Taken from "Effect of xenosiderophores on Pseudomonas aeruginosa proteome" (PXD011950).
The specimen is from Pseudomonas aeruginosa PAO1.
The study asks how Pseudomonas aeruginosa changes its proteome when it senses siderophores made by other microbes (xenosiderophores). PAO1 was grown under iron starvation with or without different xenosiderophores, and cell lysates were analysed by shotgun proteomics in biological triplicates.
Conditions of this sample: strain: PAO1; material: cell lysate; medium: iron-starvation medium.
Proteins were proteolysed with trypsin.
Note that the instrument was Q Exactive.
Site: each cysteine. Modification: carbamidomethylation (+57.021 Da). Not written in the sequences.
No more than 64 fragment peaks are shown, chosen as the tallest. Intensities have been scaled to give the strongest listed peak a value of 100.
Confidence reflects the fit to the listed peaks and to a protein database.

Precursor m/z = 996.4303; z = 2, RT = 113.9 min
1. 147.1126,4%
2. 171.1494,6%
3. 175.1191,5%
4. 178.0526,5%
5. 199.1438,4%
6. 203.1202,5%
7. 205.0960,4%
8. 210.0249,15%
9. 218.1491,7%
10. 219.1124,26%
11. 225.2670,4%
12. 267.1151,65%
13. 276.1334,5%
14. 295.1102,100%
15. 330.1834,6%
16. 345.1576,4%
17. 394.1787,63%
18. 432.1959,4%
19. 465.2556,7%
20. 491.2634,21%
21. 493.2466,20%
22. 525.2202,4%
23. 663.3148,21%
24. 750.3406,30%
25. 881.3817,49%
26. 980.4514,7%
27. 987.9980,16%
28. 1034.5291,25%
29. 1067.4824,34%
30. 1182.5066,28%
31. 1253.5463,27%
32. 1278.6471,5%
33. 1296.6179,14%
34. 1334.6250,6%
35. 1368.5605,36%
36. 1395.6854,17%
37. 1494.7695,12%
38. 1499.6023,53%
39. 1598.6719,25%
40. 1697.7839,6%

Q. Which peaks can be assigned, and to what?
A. y1 = 147.1126, int VV-CO = 171.1494, int VV = 199.1438, y2 = 218.1491, a2 = 267.1151, b2 = 295.1102, int MVV = 330.1834, int CLA = 345.1576, b3 = 394.1787, y4 = 491.2634, b4 = 493.2466, y6 = 663.3148, y7 = 750.3406, y8 = 881.3817, y9 = 980.4514, y10 = 1067.4824, y11 = 1182.5066, y12 = 1253.5463, y13 = 1368.5605, y14 = 1499.6023, y15 = 1598.6719

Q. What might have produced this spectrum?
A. YMVVMDADSVMSGDCLAK
P(correct): 0.99
Competing matches: none in contention

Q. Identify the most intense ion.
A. m/z 295.1102 is labelled b2, which refers to the first 2 residues (YM), charge 1+.